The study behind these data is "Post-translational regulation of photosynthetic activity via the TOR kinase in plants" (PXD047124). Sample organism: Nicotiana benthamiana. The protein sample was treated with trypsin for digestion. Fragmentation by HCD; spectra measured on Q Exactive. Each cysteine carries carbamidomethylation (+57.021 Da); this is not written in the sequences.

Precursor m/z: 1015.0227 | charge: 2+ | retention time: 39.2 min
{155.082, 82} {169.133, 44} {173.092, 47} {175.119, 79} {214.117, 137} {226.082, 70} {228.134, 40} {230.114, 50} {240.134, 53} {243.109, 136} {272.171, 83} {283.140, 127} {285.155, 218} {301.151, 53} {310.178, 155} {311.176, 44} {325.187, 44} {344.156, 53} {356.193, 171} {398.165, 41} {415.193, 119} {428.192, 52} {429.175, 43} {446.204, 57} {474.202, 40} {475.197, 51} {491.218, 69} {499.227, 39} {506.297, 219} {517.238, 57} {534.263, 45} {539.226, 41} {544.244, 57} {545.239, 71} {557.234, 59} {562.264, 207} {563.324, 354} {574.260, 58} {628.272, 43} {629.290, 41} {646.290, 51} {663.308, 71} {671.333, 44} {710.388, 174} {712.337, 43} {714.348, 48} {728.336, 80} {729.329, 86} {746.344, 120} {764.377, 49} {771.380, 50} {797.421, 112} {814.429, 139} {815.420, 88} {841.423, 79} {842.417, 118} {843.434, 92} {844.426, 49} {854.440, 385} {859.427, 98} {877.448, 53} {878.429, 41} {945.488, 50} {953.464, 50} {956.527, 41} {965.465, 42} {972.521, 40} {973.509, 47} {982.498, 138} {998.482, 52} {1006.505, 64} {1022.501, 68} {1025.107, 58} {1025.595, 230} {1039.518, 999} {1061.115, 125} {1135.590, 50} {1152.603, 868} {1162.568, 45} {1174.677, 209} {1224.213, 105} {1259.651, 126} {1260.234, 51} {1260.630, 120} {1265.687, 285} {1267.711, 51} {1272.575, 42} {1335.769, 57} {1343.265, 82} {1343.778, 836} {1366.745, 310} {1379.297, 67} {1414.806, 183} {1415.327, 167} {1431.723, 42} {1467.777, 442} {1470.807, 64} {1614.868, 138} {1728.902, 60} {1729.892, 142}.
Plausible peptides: {"ATQNFTTILGQGSFGPVYK": "99%"}
PTMs: none | Elemental formula: C93H141N23O28 | Bonds covered: 15 of 18 | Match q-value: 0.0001 | Neutral mass: 2028.031 Da | Stretches of unproven order: A1-T2, P16-V17, Y18-K19
Marked peaks:
| m/z | ion |
|---|---|
| 310.178 | y2 |
| 506.297 | y4 |
| 563.324 | y5 |
| 710.388 | y6 |
| 797.421 | y7 |
| 854.440 | y8 |
| 982.498 | y9 |
| 1039.518 | y10 |
| 1152.603 | y11 |
| 1265.687 | y12 |
| 1366.745 | y13 |
| 1467.777 | y14 |
| 1614.868 | y15 |
| 1728.902 | y16 |
| 173.092 | b2 |
| 301.151 | b3 |
| 415.193 | b4 |
| 562.264 | b5 |
| 663.308 | b6 |
| 877.448 | b8 |
| 965.465 | y9-NH3 |
| 1022.501 | y10-NH3 |
| 1135.590 | y11-NH3 |
| 155.082 | b2-H2O |
| 283.140 | b3-H2O |
| 398.165 | b4-NH3 |
| 544.244 | b5-H2O |
| 545.239 | b5-NH3 |
| 646.290 | b6-NH3 |
| 746.344 | b7-H2O |
| 859.427 | b8-H2O |
| 972.521 | b9-H2O |
| 973.509 | b9-NH3 |
| 534.263 | a5 |
| 1006.505 | precursor-NH3²⁺ |
| 230.114 | TQ internal |
| 243.109 | QN internal |
| 344.156 | TQN internal |
| 356.193 | LGQG internal |